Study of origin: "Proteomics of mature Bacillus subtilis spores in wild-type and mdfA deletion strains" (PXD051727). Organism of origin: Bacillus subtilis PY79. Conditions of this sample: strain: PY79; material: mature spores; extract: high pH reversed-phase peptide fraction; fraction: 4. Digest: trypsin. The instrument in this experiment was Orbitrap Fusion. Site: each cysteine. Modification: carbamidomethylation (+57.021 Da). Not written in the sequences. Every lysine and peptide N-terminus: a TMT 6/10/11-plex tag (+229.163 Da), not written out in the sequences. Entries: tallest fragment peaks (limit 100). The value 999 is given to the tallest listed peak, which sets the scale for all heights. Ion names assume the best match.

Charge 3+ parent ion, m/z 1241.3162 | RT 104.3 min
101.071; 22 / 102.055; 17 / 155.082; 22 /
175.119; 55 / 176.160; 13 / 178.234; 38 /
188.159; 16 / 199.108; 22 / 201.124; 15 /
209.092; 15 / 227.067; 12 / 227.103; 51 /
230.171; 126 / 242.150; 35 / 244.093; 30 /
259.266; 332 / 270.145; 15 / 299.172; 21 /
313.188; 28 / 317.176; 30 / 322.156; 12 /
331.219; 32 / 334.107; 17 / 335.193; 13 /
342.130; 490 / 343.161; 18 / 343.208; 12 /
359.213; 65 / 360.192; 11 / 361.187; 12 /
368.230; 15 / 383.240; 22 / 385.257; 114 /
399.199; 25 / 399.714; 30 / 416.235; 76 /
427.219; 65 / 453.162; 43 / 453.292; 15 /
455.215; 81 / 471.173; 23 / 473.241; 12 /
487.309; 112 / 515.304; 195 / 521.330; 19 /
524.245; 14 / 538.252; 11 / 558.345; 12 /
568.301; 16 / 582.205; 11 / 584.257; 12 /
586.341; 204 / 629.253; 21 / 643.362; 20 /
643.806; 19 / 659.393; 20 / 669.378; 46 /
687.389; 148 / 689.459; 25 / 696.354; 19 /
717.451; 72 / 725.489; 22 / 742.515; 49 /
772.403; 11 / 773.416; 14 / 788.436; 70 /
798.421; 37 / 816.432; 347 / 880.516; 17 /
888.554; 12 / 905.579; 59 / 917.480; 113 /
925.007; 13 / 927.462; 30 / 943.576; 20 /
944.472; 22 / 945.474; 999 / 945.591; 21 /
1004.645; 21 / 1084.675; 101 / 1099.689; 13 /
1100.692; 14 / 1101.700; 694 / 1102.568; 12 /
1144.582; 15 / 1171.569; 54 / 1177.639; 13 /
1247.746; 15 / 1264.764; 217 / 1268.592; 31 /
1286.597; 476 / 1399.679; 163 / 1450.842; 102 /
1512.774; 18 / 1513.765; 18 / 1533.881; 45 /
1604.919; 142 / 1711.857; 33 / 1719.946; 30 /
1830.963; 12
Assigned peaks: 101.071 -> immonium Q | 102.055 -> immonium E | 175.119 -> y1 | 199.108 -> int. EP-CO | 209.092 -> int. EP-H2O | 227.103 -> int. EP | 230.171 -> whole tag | 242.150 -> int. IQ | 244.093 -> int. QD | 299.172 -> int. QAV | 313.188 -> int. IQA | 331.219 -> a1 | 334.107 -> int. DAM[Oxidation] | 342.130 -> int. PED | 343.161 -> int. VQD | 359.213 -> b1 | 360.192 -> int. YPV | 368.230 -> y3-NH3 | 385.257 -> y3 | 416.235 -> b2 | 453.292 -> y5^2 | 455.215 -> int. PEDI | 471.173 -> int. EPED | 487.309 -> a3 | 515.304 -> b3 | 521.330 -> int. YK | 558.345 -> a4 | 568.301 -> int. PEDII | 586.341 -> b4 | 659.393 -> a5 | 669.378 -> b5-H2O | 687.389 -> b5 | 696.354 -> int. PEDIIQ | 717.451 -> int. PVYK | 725.489 -> y4-NH3 | 742.515 -> y4 | 788.436 -> a6 | 798.421 -> b6-H2O | 816.432 -> b6 | 888.554 -> y5-NH3 | 905.579 -> y5 | 917.480 -> a7 | 927.462 -> b7-H2O | 945.474 -> b7 | 1004.645 -> y6 | 1084.675 -> y7-NH3 | 1101.700 -> y7 | 1171.569 -> b9 | 1247.746 -> y8-NH3 | 1264.764 -> y8 | 1268.592 -> b10-H2O | 1286.597 -> b10 | 1399.679 -> b11 | 1450.842 -> y9 | 1512.774 -> b12 | 1513.765 -> b12 isotope | 1533.881 -> y10-CH4SO | 1604.919 -> y11-CH4SO | 1711.857 -> b14 | 1719.946 -> y12-CH4SO
ID: EGVATEEPEDIIQAVQDAM[Oxidation]WYPVYKPIR
Posterior probability: 0.99
Modifications: oxidation on M19
Chemical formula: C163[13C]8H263N37[15N]2O51S
Intensity explained: 85%
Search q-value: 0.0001
Order taken from the database: P8-E9, Q13-A14, V15-M19, P26-I27